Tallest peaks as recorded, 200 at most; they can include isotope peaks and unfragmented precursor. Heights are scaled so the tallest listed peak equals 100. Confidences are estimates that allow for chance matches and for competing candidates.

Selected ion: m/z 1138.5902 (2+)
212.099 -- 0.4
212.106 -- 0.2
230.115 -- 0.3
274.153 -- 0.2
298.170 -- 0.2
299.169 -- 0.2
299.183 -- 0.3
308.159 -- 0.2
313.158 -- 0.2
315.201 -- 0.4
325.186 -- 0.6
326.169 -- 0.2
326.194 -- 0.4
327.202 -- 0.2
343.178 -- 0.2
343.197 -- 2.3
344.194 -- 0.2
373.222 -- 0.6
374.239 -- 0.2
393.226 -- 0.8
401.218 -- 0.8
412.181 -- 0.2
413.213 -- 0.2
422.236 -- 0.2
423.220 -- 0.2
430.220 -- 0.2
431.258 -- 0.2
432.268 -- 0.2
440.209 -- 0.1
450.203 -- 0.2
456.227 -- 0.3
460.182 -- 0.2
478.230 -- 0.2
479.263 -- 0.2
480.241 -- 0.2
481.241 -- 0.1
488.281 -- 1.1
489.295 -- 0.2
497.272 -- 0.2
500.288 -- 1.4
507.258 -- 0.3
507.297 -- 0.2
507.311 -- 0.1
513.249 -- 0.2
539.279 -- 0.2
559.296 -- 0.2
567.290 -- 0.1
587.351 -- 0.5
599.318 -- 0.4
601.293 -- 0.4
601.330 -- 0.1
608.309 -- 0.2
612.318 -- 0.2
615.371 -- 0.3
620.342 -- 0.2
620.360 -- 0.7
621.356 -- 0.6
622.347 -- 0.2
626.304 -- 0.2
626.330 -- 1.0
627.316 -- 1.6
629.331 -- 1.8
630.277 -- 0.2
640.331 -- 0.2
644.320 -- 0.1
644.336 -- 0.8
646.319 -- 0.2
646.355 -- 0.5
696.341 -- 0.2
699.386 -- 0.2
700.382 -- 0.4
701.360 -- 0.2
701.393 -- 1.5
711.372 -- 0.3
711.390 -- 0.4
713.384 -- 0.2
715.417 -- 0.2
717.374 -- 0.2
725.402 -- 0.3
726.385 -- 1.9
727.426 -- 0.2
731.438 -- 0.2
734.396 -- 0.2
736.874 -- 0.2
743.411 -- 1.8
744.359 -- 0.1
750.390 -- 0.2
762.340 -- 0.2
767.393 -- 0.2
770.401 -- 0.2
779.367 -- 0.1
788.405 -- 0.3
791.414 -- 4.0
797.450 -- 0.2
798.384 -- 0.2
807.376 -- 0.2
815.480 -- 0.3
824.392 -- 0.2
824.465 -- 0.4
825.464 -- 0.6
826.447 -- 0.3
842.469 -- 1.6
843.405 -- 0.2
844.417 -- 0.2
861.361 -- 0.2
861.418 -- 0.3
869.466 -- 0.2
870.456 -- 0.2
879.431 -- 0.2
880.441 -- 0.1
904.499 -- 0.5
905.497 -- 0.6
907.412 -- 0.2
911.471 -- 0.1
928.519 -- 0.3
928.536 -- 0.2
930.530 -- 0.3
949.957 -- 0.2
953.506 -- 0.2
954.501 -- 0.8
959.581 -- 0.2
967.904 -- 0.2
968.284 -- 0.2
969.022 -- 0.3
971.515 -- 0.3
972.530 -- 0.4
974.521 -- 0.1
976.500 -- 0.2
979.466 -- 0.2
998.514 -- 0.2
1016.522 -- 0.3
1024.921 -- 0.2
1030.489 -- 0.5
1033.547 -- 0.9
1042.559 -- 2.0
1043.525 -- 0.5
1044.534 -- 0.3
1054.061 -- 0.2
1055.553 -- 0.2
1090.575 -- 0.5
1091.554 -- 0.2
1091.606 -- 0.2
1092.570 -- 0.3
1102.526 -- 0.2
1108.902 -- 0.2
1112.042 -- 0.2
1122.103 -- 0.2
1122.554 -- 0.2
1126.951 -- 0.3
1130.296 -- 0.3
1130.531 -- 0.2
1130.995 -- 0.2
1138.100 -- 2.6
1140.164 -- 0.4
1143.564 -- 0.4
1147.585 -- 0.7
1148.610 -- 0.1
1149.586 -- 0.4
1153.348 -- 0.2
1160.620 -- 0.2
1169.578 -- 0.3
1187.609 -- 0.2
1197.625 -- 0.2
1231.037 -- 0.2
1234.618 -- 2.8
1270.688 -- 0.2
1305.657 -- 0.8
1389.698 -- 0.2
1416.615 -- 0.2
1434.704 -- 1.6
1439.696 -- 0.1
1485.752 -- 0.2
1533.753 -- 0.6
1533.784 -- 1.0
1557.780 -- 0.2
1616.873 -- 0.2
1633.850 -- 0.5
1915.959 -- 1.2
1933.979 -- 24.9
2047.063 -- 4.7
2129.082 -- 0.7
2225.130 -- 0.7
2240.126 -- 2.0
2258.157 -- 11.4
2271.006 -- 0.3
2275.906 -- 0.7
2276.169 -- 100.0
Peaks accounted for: 212.106 [b2-H2O] | 230.115 [b2] | 315.201 [a3] | 325.186 [b3-H2O] | 326.169 [b3-NH3] | 343.197 [b3] | 393.226 [y3] | 401.218 [internal PGFV] | 422.236 [b4-H2O] | 423.220 [b4-NH3] | 479.263 [b5-H2O] | 480.241 [b5-NH3] | 497.272 [b5] | 500.288 [internal PGFVV] | 620.360 [y5] | 626.330 [b6-H2O] | 627.316 [b6-NH3] | 629.331 [internal PGFVVE] | 644.320 [y13-H2O(2+)] | 644.336 [b6] | 715.417 [a7] | 717.374 [y6-NH3] | 725.402 [b7-H2O] | 726.385 [b7-NH3] | 734.396 [y6] | 743.411 [b7] | 767.393 [y15(2+)] | 791.414 [y7] | 824.465 [b8-H2O] | 825.464 [b8-NH3] | 842.469 [b8] | 904.499 [y8] | 905.497 [y8 iso1] | 953.506 [b9-H2O] | 954.501 [b9-NH3] | 971.515 [b9] | 1016.522 [y9-NH3] | 1033.547 [y9] | 1042.559 [b10] | 1090.575 [y10] | 1147.585 [y11] | 1169.578 [b12-NH3] | 1234.618 [y12] | 1305.657 [y13] | 1434.704 [y14] | 1485.752 [b15] | 1533.753 [y15] | 1915.959 [y19-H2O] | 1933.979 [y19] | 2047.063 [y20] | 2276.169 [precursor]
Candidates, best first:
* QTIPGFVVEASGGEIGNNLFAR, 0.90
Chemical formula: C101H158N28O32
Bond coverage: 16 of 21
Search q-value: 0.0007
Peptide ends: one end was not made by the enzyme
Stretches of unproven order: Q1-T2, P4-G5, N18-L19, F20-R22

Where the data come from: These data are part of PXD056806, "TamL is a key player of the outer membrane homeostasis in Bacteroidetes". Biological source: Flavobacterium johnsoniae. The sample: medium: CYE medium. Protease for the digest: trypsin. Measurements were performed with timsTOF Pro as the instrument.